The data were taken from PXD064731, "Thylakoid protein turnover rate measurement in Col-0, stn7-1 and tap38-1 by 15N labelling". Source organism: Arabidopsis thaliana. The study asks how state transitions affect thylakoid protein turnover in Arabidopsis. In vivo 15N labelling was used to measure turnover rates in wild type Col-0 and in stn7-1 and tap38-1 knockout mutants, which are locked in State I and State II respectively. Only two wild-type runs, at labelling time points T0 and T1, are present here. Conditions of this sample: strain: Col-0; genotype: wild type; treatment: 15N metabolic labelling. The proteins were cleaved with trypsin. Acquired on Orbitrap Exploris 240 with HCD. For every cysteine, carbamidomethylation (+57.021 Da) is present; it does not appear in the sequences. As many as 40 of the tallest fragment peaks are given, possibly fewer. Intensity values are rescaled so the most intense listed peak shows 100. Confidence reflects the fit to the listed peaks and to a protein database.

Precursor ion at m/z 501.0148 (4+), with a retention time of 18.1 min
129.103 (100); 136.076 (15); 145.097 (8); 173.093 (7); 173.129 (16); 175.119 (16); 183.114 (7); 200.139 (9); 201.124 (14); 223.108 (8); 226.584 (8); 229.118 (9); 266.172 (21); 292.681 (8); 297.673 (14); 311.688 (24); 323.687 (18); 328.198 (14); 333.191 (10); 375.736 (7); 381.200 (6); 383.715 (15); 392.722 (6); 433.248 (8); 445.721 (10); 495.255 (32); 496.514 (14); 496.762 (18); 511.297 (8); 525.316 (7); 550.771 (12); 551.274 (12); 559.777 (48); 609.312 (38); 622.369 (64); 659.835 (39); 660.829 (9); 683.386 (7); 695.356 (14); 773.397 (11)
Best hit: RKPETATVEVEDDSIRR
Match probability: 0.99
Calculated monoisotopic mass: 2000.0287 Da; Mass error: +0.7 ppm; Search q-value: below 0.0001; Observed mass: 2000.030 Da
Ion assignments: 175.119: y(1) | 266.172: y(4)(2+) | 323.687: y(5)(2+) | 381.200: y(6)(2+) | 445.721: y(7)(2+) | 495.255: y(8)(2+) | 559.777: y(9)(2+) | 609.312: y(10)(2+) | 659.835: y(11)(2+) | 695.356: y(12)(2+) | 511.297: b(4) | 683.386: b(6) | 392.722: b(7)(2+) | 550.771: y(9)-18(2+) | 297.673: b(5)-18(2+) | 333.191: b(6)-18(2+) | 383.715: b(7)-18(2+) | 433.248: b(8)-18(2+) | 496.514: p-18(4+) | 496.762: p-17(4+) | 145.097: int. TA-28 | 173.093: int. TA | 173.129: int. TV-28 | 183.114: int. TV-18 | 201.124: int. TV | 229.118: int. VE | 551.274: y(9)-18(2+) iso1